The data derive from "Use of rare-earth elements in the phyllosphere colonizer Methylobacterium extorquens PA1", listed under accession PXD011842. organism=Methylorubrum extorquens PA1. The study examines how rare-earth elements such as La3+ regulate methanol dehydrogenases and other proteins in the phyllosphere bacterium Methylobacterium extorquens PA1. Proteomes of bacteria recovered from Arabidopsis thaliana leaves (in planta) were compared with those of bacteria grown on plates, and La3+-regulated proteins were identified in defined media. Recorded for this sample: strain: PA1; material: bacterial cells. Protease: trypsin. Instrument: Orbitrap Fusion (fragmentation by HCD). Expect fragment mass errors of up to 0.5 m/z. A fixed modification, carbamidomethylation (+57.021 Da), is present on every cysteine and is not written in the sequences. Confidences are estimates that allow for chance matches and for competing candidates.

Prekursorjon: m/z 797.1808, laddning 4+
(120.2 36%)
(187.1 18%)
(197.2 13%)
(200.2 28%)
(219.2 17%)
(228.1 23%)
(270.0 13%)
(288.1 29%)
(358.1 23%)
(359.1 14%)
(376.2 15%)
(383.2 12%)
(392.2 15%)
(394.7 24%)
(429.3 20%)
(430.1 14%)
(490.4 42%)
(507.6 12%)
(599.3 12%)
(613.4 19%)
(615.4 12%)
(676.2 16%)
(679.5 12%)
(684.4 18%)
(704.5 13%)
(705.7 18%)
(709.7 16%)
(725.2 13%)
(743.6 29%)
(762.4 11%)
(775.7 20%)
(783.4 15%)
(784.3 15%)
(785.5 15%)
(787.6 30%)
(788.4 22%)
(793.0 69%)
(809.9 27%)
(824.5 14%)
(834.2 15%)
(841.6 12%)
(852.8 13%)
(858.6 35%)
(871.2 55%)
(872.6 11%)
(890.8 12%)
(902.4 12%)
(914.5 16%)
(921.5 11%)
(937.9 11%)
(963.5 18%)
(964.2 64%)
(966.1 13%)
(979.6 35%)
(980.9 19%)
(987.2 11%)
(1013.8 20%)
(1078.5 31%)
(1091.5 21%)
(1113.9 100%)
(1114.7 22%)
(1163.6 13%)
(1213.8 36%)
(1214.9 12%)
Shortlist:
1. QVFAANETVAEVSVFGGEKGSVPVVANKPVR (near certain, 99%)
PTMs: none; Chemical formula: C142H229N39O44; Matched intensity: 51%; Bond coverage: 14 of 30; Residues the ladder does not order: Q1-V2, N6-E7, A10-E11, S13-V14, F15-V22, P23-V24, N27-R31
Peak annotations: 120.2 = immonium F | 200.2 = a2 | 228.1 = b2 | 358.1 = b3-17 | 392.2 = y7^2+ | 490.4 = y9^2+ | 613.4 = y5 | 676.2 = y20^3+ or y13^2+ | 684.4 = y6 | 783.4 = y7 | 793.0 = p-18^4+ | 871.2 = y17^2+ | 890.8 = y26^3+ | 914.5 = y27^3+ | 937.9 = y28^3+ | 964.2 = y19^2+ | 979.6 = y9 | 987.2 = y29^3+ | 1013.8 = y20^2+ | 1078.5 = y10 or y21^2+ | 1113.9 = y22^2+ | 1163.6 = y23^2+ | 1213.8 = y24^2+